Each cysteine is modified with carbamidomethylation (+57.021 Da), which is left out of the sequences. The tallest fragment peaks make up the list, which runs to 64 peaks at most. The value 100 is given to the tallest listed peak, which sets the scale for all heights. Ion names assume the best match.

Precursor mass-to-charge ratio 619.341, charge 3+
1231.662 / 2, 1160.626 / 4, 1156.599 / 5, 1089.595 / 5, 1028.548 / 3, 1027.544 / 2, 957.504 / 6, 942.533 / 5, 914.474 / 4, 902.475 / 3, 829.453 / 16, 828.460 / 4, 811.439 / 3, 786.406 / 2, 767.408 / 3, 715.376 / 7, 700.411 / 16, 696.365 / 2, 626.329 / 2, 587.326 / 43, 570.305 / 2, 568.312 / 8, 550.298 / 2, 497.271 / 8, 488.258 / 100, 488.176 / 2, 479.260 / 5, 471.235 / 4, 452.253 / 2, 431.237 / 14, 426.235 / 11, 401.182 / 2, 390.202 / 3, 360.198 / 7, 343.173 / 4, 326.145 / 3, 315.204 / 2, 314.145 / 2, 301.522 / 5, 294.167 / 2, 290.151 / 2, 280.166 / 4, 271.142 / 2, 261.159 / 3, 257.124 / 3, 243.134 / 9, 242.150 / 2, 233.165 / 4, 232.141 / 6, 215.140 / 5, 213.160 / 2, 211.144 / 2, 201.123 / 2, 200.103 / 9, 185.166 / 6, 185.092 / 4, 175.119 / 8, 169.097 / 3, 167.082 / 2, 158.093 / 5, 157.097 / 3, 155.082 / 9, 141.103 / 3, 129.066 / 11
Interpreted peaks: {"175.119": "y1", "232.141": "y2", "360.198": "y3", "431.237": "y4", "488.258": "y5", "587.326": "y6", "294.167": "y6 2+", "700.411": "y7", "829.453": "y8", "942.533": "y9", "1089.595": "y10", "1160.626": "y11", "1231.662": "y12", "129.066": "b2", "200.103": "b3", "497.271": "b6", "696.365": "b8", "767.408": "b9", "914.474": "b10", "1027.544": "b11", "1156.599": "b12", "158.093": "y1-NH3", "343.173": "y3-NH3", "471.235": "y5-NH3", "570.305": "y6-NH3", "811.439": "y8-H2O", "479.260": "b6-H2O", "141.103": "AP-CO internal", "157.097": "VG internal", "167.082": "PS-H2O internal", "169.097": "AP internal", "185.092": "PS internal", "185.166": "LV-CO internal", "201.123": "SL internal", "213.160": "LV internal", "215.140": "LE-CO internal", "233.165": "FL-CO internal", "242.150": "LQ internal", "243.134": "LE internal", "257.124": "GAQ internal", "261.159": "FL internal", "271.142": "QAA internal", "290.151": "AAF internal", "314.145": "GAQG internal", "390.202": "FLE internal", "426.235": "PSLQ internal", "568.312": "PSLQAA internal", "1028.548": "b11 isotope"}
Leading candidate: GAAPSLQAAFLELVGAQGR (very strong)
Calculated mass: 1854.9952 Da | Order not shown by the fragments: G1-A2, P4-L6

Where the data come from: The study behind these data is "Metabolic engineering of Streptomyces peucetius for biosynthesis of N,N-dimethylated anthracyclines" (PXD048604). The sample material stems from Streptomyces peucetius subsp. caesius. Protease used: trypsin. Run on Q Exactive HF, fragmented with HCD.